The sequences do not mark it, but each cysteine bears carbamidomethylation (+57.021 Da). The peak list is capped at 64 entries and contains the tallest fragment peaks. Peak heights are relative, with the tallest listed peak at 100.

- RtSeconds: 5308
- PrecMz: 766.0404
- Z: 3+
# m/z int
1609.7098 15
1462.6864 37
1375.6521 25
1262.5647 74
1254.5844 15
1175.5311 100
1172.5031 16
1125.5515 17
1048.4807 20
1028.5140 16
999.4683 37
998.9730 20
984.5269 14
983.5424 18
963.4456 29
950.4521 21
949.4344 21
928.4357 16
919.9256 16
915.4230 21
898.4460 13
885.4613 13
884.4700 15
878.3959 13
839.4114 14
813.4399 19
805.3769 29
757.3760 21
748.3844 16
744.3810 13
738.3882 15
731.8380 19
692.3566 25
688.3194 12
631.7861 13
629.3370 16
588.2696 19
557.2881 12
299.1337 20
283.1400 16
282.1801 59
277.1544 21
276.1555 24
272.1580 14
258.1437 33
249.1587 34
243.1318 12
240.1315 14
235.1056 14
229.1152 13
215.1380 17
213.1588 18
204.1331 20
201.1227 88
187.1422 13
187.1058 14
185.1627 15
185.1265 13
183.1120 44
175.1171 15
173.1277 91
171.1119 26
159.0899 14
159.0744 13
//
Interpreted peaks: 276.1555 (y2); 878.3959 (y7); 949.4344 (y8); 1175.5311 (y10); 588.2696 (y10++); 1262.5647 (y11); 631.7861 (y11++); 1375.6521 (y12); 688.3194 (y12++); 1462.6864 (y13); 731.8380 (y13++); 805.3769 (y14++); 919.9256 (y17++); 963.4456 (y18++); 998.9730 (y19++); 201.1227 (b2); 258.1437 (y2-H2O); 183.1120 (b2-H2O); 282.1801 (b3-H2O); 173.1277 (a2); 159.0744 (AS internal); 171.1119 (VA internal); 235.1056 (FS internal); 272.1580 (TVA internal); 999.4683 (y19++ M+1)
Best candidate: VTVASGTAFSLSPEAAERMN[+0.9840]EK
Estimated confidence: very likely, 90%
Alternative assignments: none in contention
Modifications: deamidation on N20; Formula: C97H158N26O36S; Theoretical neutral mass: 2295.1053 Da; Intensity explained: 57%; Neutral mass: 2295.099 Da; Order not shown by the fragments: V1-T2, G6-A8, P13-E14, A16-N20, E21-K22

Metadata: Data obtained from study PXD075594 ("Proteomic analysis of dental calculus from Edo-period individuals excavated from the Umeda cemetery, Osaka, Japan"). Experimental condition: organism: Homo sapiens; material: dental calculus (archaeological). Enzyme: trypsin. MS instrument: Q Exactive Plus | fragmentation: HCD.